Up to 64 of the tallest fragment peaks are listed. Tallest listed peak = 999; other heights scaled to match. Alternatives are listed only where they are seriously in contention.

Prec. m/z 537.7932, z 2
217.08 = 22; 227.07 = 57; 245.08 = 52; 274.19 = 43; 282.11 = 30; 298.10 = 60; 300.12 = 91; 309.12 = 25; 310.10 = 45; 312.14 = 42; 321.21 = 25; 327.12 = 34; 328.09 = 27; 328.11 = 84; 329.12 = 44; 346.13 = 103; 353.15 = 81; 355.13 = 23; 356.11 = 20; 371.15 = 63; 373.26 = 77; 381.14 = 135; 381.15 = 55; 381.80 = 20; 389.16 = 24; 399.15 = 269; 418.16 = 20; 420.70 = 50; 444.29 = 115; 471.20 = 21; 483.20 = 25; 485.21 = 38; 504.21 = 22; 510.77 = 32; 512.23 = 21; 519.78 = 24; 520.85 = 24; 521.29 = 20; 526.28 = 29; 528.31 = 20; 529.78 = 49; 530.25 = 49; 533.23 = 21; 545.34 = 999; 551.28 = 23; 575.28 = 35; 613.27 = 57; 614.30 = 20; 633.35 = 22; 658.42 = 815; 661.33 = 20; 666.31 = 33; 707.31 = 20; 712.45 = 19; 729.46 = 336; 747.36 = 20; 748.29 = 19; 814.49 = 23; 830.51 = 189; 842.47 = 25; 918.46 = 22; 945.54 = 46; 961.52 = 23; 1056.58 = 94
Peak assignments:
- y2, 274.19
- y3, 373.26
- y4, 444.29
- y5, 545.34
- y6, 658.42
- y7, 729.46
- y8, 830.51
- y9, 945.54
- b2, 245.08
- b3, 346.13
- b5, 530.25
- y5-NH3, 528.31
- b2-H2O, 227.07
- b3-H2O, 328.11
- b4-H2O, 399.15
- b5-H2O, 512.23
- b6-H2O, 613.27
- a2, 217.08
Potential peptides:
1) EDTALTAVVR 99%
PTMs: none
Molecular formula: C45H79N13O17
Theoretical neutral mass: 1073.5717 Da
Precursor mass error: +0.1 ppm
Matched intensity: 67%
Backbone bonds with an ion: 8 of 9
Source protein: Translocation and assembly module TamB C-terminal domain-containing protein (CCNA_01676, A0A0H3C8I6)
Protein positions: 1225-1234
Organism: Caulobacter vibrioides

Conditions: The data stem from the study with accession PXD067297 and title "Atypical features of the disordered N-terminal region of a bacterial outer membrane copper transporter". The sample derives from Caulobacter vibrioides NA1000. Sample details: strain: NA1000; medium: PYE. Peptides were generated by digestion with trypsin. The instrument was timsTOF Pro.